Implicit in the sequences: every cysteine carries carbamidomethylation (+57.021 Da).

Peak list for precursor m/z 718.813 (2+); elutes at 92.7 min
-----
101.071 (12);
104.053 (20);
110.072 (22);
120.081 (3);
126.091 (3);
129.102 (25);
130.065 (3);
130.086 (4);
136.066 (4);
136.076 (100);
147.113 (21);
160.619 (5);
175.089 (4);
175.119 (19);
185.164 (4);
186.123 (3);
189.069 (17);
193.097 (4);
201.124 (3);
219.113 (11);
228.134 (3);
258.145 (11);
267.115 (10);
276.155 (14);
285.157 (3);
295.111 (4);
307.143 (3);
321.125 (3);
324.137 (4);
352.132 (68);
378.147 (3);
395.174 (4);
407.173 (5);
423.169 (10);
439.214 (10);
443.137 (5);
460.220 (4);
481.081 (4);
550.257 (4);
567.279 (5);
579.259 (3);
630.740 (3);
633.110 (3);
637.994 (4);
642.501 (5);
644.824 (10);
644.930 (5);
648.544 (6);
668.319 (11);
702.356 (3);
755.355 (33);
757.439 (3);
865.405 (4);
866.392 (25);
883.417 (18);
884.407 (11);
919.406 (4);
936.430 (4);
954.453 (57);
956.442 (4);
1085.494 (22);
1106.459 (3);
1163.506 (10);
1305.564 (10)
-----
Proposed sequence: MGYMAQSTQYEK
Estimated confidence: high, 99%
Modified residues: none
Elemental formula: C61H93N15O21S2
Monoisotopic mass: 1435.6112 Da
Bonds covered: 11 of 11
From protein: A-kinase anchor protein 4 (AKAP4, Q5JQC9)
Organism: Homo sapiens
Observed mass: 1435.611 Da
Peak assignments: 101.071 = imm. Q | 104.053 = imm. M | 129.102 = y1-H2O | 130.086 = y1-NH3 | 136.076 = imm. Y | 147.113 = y1 | 189.069 = b2 | 258.145 = y2-H2O | 267.115 = YM-CO internal | 276.155 = y2 | 295.111 = YM internal | 324.137 = a3 | 352.132 = b3 | 423.169 = GYMA internal | 439.214 = y3 | 550.257 = y4-NH3 | 567.279 = y4 | 668.319 = y5 | 755.355 = y6 | 865.405 = y7-H2O | 866.392 = y7-NH3 | 883.417 = y7 | 936.430 = y8-H2O | 954.453 = y8 | 1085.494 = y9 | 1305.564 = y11

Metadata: Sample: Homo sapiens. Sample conditions: material: ejaculated spermatozoa. Tandem mass spectra were obtained by HCD.